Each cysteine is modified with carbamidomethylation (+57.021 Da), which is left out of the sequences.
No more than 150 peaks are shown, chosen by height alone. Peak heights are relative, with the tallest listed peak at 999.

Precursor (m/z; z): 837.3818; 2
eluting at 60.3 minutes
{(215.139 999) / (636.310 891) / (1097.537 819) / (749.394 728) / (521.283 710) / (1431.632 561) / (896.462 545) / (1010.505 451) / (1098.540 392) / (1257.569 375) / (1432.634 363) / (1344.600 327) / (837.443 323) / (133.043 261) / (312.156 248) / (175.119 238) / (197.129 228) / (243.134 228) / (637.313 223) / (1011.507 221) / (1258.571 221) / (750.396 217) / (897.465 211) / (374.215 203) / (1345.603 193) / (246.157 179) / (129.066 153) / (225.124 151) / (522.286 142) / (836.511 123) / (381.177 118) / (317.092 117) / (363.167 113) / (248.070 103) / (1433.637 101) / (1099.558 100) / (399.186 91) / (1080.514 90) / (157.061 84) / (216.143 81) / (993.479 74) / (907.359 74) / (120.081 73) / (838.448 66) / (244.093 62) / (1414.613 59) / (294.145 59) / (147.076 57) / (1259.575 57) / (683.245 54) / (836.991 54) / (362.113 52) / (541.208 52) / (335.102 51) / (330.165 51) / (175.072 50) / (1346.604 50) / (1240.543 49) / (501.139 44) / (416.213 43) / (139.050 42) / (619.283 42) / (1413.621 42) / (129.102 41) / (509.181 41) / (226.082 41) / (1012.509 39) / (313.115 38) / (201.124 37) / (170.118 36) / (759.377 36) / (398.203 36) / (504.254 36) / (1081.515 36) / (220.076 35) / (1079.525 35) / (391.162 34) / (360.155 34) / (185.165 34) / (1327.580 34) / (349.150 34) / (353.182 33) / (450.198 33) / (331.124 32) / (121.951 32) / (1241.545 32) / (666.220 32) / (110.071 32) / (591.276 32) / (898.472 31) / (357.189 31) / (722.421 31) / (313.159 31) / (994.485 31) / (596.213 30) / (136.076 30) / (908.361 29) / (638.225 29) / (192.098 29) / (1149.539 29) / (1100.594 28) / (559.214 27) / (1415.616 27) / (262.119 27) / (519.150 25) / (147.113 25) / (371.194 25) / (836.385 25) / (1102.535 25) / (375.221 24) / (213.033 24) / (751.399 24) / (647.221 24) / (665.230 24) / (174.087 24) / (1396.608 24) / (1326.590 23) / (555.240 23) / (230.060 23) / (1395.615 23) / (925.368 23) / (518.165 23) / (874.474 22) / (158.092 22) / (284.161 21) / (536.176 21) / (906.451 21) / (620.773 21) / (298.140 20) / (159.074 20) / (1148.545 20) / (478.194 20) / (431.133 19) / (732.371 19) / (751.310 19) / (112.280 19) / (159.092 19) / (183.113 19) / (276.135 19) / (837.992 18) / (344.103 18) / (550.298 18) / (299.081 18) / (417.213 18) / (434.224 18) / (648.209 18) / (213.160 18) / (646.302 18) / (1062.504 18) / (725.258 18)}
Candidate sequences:
1. EISSCSNFIDFQAR (99%)
Cleavages seen: 12 of 13
From protein: Serine--tRNA ligase (serS, A0A857DFW0)
Organism: Dehalobacter restrictus
Residues whose order the peaks leave open: E1-I2
Peak identities:
  120.081 imm(F)
  133.043 imm(C(cam))
  147.076 internal SS-CO
  157.061 internal SS-H2O
  158.092 y1-NH3
  175.072 internal SS
  175.119 y1
  183.113 internal IS-H2O
  201.124 internal IS
  215.139 a2
  216.143 a2 iso1
  220.076 internal SC-CO
  225.124 b2-H2O
  230.060 internal SC-H2O
  243.134 b2
  246.157 y2
  248.070 internal SC
  262.119 internal NF
  276.135 internal FQ
  312.156 b3-H2O
  313.159 b3-H2O iso1
  317.092 internal SSC-H2O
  330.165 b3
  335.102 internal SSC
  344.103 internal CSN-H2O
  349.150 internal SNF
  357.189 y3-NH3
  362.113 internal CSN
  374.215 y3
  375.221 y3 iso1
  391.162 internal DFQ
  399.186 b4-H2O
  504.254 y4-NH3
  509.181 internal CSNF
  521.283 y4
  522.286 y4 iso1
  559.214 b5-H2O
  619.283 y5-NH3
  620.773 y10-NH3(2+)
  636.310 y5
  637.313 y5 iso1
  732.371 y6-NH3
  749.394 y6
  750.396 y6 iso1
  751.399 y6 iso2
  896.462 y7
  897.465 y7 iso1
  898.472 y7 iso2
  907.359 b8-H2O
  908.361 b8-H2O iso1
  925.368 b8
  993.479 y8-NH3
  994.485 y8-NH3 iso1
  1010.505 y8
  1011.507 y8 iso1
  1012.509 y8 iso2
  1079.525 y9-H2O
  1080.514 y9-NH3
  1081.515 y9-NH3 iso1
  1097.537 y9
  1098.540 y9 iso1
  1240.543 y10-NH3
  1241.545 y10-NH3 iso1
  1257.569 y10
  1258.571 y10 iso1
  1259.575 y10 iso2
  1326.590 y11-H2O
  1327.580 y11-NH3
  1344.600 y11
  1345.603 y11 iso1
  1346.604 y11 iso2
  1413.621 y12-H2O
  1414.613 y12-NH3
  1415.616 y12-NH3 iso1
  1431.632 y12
  1432.634 y12 iso1
  1433.637 y12 iso2

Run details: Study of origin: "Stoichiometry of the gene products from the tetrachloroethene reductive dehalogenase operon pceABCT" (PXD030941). This one is from Dehalobacter restrictus. The protease here was trypsin. Tandem mass spectra were obtained on Orbitrap Exploris 480 by means of HCD fragmentation.